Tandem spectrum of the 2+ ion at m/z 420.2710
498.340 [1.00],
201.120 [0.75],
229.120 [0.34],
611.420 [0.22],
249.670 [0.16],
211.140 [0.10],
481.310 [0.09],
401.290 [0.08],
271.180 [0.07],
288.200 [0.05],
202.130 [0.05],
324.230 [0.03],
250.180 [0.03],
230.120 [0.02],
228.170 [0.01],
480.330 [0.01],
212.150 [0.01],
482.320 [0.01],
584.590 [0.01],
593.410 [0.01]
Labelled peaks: 288.200 (y2) | 401.290 (y3) | 498.340 (y4) | 249.670 (y4 2+) | 611.420 (y5) | 229.120 (b2) | 271.180 (y2-NH3) | 480.330 (y4-H2O) | 481.310 (y4-NH3) | 201.120 (a2) | 324.230 (internal LLP)
Putative peptide: DLLPLIR [very strong]
PTMs: none
Chemical formula: C39H70N10O10
Mass error: -0.2 ppm
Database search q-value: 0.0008
Observed mass: 838.527 Da
Termini: one end was not made by the enzyme

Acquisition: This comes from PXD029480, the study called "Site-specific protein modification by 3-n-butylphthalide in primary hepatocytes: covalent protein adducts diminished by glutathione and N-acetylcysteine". Sampled organism(s): Rattus norvegicus. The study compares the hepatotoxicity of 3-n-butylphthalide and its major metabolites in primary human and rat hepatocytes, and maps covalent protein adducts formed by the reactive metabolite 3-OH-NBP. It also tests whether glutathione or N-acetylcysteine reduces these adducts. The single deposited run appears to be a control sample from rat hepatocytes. Peptides were produced with trypsin as the protease. For these measurements the instrument was Q Exactive HF-X.